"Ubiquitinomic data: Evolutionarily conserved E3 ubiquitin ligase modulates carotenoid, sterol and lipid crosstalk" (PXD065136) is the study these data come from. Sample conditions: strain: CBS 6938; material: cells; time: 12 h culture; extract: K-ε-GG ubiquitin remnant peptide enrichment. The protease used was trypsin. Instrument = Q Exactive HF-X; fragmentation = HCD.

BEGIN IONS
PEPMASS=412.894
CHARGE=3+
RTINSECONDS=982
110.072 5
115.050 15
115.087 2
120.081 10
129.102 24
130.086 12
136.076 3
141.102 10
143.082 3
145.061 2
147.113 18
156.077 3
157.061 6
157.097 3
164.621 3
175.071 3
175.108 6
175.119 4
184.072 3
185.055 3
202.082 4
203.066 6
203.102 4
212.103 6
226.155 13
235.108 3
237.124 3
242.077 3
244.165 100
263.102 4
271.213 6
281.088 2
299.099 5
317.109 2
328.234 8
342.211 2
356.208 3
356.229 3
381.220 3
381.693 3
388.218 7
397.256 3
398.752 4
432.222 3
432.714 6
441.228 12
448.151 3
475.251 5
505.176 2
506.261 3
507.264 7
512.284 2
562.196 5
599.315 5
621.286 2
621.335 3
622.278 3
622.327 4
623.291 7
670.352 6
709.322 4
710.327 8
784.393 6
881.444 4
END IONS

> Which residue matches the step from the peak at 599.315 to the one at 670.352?
The gap is 71.037, which matches alanine (A), residue mass 71.037.

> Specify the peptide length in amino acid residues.
Residue count: 10.

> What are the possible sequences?
K(gg)IPNASDHLK (confident)

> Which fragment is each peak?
[(110.072, "Imm-H"), (129.102, "y1-H2O"), (130.086, "y1-NH3"), (147.113, "y1"), (328.234, "a2"), (356.229, "b2"), (397.256, "y3"), (432.222, "y8-H2O++"), (432.714, "y8-NH3++"), (441.228, "y8++"), (512.284, "y4"), (599.315, "y5"), (621.335, "b5-NH3"), (670.352, "y6"), (784.393, "y7"), (881.444, "y8")]
Probably mixed in: GGSDFDPK, charge 2, m/z 411.68; its peaks: b2 115.050, b3 202.082, y2 244.165, b4 317.109, y4 506.261, y5 621.286